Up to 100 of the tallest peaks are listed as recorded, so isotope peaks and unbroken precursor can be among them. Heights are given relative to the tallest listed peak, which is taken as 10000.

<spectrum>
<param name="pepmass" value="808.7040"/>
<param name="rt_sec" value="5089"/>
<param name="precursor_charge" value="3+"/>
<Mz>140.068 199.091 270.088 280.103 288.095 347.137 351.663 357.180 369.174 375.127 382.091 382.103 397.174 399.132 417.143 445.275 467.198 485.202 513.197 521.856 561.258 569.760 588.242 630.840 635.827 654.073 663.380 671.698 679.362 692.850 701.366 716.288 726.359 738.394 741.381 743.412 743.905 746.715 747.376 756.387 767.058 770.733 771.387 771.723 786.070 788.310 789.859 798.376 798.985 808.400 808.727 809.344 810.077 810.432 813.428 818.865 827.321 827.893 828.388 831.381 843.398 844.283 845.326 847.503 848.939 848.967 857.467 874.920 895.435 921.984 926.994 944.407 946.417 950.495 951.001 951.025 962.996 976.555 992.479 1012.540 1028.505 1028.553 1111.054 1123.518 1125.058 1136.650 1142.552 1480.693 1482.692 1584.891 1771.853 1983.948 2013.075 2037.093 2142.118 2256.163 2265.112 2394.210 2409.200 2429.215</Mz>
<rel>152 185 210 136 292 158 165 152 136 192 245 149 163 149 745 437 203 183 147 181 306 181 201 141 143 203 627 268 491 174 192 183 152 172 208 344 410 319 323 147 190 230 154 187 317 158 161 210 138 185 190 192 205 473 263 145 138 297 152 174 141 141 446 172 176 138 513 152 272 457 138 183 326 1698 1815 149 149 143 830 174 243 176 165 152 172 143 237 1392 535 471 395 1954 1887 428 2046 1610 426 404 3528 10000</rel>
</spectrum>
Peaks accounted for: 1480.693 y12, 992.479 y8, 895.435 y7, 798.376 y6, 588.242 b6, 944.407 b9, 1123.518 y9
Rank 1: C(+57.02)LGDAALENPPYMPPLESMYR, 90%
Modifications: carbamidomethylation on C1
Share of listed intensity explained: 7%
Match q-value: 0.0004
Stretches of unproven order: C1-A6, L7-N9, P10-Y12, L16-R21

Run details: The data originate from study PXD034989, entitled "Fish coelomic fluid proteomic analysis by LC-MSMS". Protease used: trypsin. Instrument used: timsTOF Pro.